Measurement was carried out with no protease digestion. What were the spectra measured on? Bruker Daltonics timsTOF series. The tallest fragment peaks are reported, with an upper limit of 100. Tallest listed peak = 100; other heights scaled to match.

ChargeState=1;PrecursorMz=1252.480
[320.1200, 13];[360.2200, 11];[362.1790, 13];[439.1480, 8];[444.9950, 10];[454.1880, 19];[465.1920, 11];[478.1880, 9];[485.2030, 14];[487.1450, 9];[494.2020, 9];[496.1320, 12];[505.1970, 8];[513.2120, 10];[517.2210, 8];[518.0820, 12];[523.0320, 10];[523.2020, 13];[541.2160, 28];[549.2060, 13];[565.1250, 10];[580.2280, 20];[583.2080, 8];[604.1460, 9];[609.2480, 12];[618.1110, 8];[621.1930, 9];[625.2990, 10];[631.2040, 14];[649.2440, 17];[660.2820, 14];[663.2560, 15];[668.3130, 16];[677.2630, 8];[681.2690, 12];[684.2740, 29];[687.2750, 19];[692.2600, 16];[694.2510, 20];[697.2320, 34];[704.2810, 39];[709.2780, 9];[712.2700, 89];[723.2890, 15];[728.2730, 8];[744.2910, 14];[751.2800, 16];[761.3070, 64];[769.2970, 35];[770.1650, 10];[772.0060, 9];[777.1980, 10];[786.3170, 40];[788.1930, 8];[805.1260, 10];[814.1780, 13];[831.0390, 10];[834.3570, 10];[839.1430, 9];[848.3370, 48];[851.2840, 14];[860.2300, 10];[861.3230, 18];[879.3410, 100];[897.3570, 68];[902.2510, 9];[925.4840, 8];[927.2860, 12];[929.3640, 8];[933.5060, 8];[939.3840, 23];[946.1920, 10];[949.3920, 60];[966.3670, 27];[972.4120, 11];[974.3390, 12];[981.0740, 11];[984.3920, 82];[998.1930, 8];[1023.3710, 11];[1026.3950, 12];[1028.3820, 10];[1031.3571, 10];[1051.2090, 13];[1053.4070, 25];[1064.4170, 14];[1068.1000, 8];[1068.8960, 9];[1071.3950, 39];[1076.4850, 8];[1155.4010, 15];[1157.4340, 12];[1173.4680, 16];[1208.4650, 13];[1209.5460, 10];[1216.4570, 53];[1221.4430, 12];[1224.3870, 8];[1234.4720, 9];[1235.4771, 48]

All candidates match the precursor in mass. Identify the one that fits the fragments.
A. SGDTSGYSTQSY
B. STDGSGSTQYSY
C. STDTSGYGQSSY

The answer is STDTSGYGQSSY, option C.

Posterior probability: 99%
Labelled peaks: 541.2160 -> y5, 704.2810 -> y6 +Y, 761.3070 -> y7 +G, 848.3370 -> y8 +S, 949.3920 -> y9 +T, 1064.4170 -> y10 +D, 549.2060 -> b6, 712.2700 -> b7 +Y, 769.2970 -> b8 +G, 897.3570 -> b9 +Q, 984.3920 -> b10 +S, 1071.3950 -> b11 +S, 687.2750 -> y6-NH3, 744.2910 -> y7-NH3, 694.2510 -> b7-H2O, 751.2800 -> b8-H2O, 879.3410 -> b9-H2O, 966.3670 -> b10-H2O, 1053.4070 -> b11-H2O, 684.2740 -> a7, 1234.4720 -> precursor-H2O, 1235.4771 -> precursor-NH3